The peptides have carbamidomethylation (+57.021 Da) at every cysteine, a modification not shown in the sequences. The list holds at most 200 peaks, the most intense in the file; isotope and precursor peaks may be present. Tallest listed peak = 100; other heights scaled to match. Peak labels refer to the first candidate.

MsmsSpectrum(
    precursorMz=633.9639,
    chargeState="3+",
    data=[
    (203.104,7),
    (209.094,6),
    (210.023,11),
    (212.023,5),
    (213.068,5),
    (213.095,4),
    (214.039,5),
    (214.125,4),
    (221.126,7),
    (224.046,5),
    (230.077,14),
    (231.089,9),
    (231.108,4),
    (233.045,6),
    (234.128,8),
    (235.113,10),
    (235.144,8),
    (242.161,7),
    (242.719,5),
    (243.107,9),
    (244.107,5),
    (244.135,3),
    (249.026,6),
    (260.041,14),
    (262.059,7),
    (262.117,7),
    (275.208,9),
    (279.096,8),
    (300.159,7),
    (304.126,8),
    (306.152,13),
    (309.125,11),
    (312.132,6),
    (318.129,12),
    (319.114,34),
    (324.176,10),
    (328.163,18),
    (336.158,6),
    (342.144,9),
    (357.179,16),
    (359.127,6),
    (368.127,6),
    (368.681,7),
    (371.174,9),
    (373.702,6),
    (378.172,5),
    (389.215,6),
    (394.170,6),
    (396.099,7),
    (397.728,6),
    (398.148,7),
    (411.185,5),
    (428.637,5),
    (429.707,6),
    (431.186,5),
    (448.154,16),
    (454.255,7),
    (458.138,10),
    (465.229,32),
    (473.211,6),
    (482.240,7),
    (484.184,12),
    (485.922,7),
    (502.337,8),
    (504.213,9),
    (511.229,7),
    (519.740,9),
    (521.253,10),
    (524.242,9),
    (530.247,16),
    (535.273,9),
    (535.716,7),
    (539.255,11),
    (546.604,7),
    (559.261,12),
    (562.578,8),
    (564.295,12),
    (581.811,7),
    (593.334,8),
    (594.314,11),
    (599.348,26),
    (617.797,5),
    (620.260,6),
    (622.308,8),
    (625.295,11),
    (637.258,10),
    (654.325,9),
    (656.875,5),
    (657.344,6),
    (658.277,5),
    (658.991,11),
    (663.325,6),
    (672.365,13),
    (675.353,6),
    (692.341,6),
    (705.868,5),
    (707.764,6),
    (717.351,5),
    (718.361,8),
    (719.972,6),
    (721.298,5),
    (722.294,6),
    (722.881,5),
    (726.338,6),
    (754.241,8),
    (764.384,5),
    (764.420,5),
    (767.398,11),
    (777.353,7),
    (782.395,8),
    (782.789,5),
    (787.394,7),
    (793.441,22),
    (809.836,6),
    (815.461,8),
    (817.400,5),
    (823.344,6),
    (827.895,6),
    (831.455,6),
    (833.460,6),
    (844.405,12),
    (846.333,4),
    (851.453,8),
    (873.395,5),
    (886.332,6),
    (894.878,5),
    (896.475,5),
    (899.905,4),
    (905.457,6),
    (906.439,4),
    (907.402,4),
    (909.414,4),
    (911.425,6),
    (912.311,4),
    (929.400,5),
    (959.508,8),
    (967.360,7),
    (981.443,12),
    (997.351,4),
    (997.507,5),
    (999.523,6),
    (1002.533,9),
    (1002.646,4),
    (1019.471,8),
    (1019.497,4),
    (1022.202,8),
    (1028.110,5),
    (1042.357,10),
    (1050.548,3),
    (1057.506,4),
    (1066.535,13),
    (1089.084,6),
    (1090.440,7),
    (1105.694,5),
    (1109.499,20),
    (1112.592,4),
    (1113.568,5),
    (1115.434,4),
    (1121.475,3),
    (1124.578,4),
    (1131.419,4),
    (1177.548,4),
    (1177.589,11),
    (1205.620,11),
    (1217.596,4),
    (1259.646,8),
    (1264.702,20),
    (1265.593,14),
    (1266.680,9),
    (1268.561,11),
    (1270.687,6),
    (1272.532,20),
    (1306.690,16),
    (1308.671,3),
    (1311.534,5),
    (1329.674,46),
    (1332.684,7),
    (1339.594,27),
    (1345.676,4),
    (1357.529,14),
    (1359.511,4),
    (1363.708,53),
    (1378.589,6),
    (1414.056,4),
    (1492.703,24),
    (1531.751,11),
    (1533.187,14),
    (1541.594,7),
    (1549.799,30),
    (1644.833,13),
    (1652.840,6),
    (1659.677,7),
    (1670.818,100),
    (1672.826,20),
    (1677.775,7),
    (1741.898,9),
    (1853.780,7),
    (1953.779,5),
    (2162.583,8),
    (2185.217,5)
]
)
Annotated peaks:
| m/z | ion |
|---|---|
| 230.077 | b2+ |
| 275.208 | y2+ |
| 309.125 | b3-H2O+ |
| 389.215 | y7-NH3++ |
| 397.728 | y7++ |
| 502.337 | y5+ |
| 787.394 | y14++ |
| 833.460 | y8-H2O+ |
| 851.453 | y8+ |
| 1112.592 | y10+ |
| 1259.646 | y11+ |
| 1670.818 | y15+ |
Sequences that fit:
1) NDPDQAFNFGEYGGLKK, probability 90%
Modified residues: none
Formula: C85H122N22O28
Theoretical neutral mass: 1898.8799 Da
Bonds covered: 8 of 16
From protein: ATP-dependent RNA helicase MRH4, mitochondrial (MRH4, P53166)
Protein's organism: Saccharomyces cerevisiae
Precursor neutral mass: 1898.870 Da
Residues the ladder does not order: N1-D2, D4-A6, N8-F9, E11-Y12, G13-L15

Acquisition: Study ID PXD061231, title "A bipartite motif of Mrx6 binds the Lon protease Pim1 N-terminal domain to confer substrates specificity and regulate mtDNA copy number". Sample: Saccharomyces cerevisiae. Sample conditions: material: mitochondria. Protein digestion was performed with trypsin. Instrument of acquisition: impact II. Fragments with a clear isotope pattern were recalculated as singly charged ions.